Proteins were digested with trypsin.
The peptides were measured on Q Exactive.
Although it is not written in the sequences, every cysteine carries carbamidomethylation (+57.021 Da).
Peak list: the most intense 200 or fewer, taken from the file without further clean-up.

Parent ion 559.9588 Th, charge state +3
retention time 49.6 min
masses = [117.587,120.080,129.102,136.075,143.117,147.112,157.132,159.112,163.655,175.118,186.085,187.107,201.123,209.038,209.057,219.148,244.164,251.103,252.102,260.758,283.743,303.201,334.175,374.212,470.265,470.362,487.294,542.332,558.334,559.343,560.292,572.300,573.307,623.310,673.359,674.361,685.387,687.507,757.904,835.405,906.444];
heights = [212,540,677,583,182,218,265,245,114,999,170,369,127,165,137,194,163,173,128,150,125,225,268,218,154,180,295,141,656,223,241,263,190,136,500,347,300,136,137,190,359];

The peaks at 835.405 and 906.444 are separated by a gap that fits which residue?
Gap: 71.039 | Match: alanine (A) | Residue mass: 71.037

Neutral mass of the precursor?
A neutral mass of 1676.855 Da follows from (m/z − 1.00728) × 3.

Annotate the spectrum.
175.118 (y1) | 186.085 (b2) | 374.212 (y3) | 470.265 (y4-NH3) | 487.294 (y4) | 558.334 (y5) | 559.343 (y5 isotope) | 572.300 (y11++) | 673.359 (y6) | 674.361 (y6 isotope) | 835.405 (b8) | 906.444 (b9)

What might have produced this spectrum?
GQVHLDQGAVDALAQR, probability 0.99

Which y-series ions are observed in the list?
y1, y3, y4, y5, y6 and y11.

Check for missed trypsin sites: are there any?
Count: 0.

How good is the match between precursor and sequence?
Taking 559.9604 as the calculated m/z, the error equals -2.9 ppm.